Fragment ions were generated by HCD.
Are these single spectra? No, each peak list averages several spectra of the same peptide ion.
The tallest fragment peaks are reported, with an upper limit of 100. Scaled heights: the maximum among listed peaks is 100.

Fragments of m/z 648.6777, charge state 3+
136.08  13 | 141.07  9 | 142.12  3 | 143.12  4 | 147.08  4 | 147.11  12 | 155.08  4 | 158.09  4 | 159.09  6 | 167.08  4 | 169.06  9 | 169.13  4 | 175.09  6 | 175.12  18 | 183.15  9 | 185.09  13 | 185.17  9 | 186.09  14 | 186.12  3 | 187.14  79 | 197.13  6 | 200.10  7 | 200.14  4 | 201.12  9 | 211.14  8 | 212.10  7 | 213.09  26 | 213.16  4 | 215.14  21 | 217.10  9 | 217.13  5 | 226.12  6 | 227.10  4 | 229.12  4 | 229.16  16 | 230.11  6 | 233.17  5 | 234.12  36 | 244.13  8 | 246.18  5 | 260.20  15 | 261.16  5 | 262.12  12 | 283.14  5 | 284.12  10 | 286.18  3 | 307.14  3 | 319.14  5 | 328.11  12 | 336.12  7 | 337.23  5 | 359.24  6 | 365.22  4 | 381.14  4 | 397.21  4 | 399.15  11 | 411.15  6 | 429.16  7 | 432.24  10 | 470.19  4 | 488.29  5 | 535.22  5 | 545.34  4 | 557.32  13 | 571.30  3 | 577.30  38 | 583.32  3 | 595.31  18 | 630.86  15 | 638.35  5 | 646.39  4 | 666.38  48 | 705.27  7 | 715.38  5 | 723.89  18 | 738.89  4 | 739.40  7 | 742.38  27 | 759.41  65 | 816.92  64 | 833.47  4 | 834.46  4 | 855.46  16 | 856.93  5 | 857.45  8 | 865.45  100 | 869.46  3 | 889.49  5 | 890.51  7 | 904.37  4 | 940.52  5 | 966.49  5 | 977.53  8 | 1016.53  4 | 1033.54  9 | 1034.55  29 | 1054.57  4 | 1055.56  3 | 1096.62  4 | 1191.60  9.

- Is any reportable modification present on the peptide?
  No modifications to list.

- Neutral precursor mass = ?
  It is 1943.011 Da, since (m/z − 1.00728) × 3 gives that value.

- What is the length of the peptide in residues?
  It has 18 residues.

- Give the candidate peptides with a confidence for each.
  TLPDADAFGVARLEEALR 99%

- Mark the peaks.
  158.09 -> y1-17, 175.12 -> y1, 183.15 -> LP-28 internal, 185.09 -> PD-28 internal, 187.14 -> a2, 197.13 -> b2-18, 211.14 -> LP internal, 213.09 -> PD internal, 215.14 -> b2, 284.12 -> PDA internal, 359.24 -> y3, 397.21 -> LPDA internal, 399.15 -> PDAD internal, 470.19 -> PDADA internal, 488.29 -> y4, 557.32 -> y10^2, 577.30 -> y16^3, 630.86 -> y11^2, 666.38 -> y12^2, 723.89 -> y13^2, 759.41 -> y14^2, 816.92 -> y15^2, 856.93 -> y16-17^2, 865.45 -> y16^2, 940.52 -> y8-17, 1096.62 -> y10-17